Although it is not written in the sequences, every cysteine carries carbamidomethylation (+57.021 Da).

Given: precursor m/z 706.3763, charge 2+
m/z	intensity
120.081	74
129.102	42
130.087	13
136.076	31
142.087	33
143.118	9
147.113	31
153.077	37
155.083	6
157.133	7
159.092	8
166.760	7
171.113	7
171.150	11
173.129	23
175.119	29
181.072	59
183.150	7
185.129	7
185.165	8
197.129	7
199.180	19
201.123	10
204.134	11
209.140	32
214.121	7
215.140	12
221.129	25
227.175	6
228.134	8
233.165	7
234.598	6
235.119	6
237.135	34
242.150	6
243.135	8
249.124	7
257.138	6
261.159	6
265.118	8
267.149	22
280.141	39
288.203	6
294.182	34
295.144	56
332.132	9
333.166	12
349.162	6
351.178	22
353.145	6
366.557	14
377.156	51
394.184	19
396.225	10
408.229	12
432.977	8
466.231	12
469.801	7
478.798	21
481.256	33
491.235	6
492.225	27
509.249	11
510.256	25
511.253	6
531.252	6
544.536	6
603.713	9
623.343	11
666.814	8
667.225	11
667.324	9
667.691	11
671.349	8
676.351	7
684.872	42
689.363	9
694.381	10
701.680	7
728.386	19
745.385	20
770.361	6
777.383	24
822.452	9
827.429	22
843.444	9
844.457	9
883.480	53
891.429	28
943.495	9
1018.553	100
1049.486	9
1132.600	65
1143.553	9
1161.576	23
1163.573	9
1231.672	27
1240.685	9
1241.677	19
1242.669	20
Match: [Carbamyl]-HVNPVQALSEFK [secure, 99%]
Monoisotopic mass: 1410.7256 Da | Intensity explained: 37% | Bond coverage: 9 of 11 | Protein match: Catenin alpha-1 (CTNNA1, P35221) | Protein positions: 890-901 | Protein's organism: Homo sapiens | Precursor neutral mass: 1410.738 Da | Stretches of unproven order: V5-Q6, S9-E10
Interpreted peaks:
y_1	147.11
y_2	294.18
y_4	510.26
y_5	623.34
y_6	694.38
y_9	1018.55
y_10	1132.60
y_11	1231.67
b_1	181.07
b_2	280.14
b_3	394.18
b_4	491.24
y_1-18	129.10
y_1-17	130.09
b_3-17	377.16
b_6-17(2+)	351.18
a_1	153.08
internal-PVQA	396.23
Imm-F	120.08

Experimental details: Source organism: Homo sapiens. Sample details: run type: fraction series; strain: HEK293; material: cells; dose: 25 µg peptide; fraction: 03. Peptides were produced with trypsin as the protease. Acquired with HCD fragmentation.